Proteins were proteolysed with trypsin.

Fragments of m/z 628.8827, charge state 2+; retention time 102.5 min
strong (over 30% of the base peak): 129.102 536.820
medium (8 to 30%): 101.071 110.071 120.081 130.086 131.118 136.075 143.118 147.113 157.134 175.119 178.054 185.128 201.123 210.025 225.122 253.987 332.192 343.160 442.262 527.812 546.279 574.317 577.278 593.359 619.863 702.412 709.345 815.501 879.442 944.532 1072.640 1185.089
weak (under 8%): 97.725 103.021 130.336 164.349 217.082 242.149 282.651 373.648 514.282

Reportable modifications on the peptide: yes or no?
None to report.

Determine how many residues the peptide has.
Length: 11 residues.

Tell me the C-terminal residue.
K, lysine.

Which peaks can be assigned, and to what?
y1+	147.113
y3+	332.192
y5+	574.317
y6+	702.412
y7+	815.501
y8+	944.532
y9+	1072.640
y9++	536.820
y10++	593.359
b2+	185.128
b4+	442.262
y1-H2O+	129.102
y1-NH3+	130.086
y9-H2O++	527.812
a2+	157.134
Imm-Q	101.071

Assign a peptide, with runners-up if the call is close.
  ALKELKELGQK - 99%

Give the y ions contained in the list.
y1, y3, y5, y6, y7, y8, y9 and y10.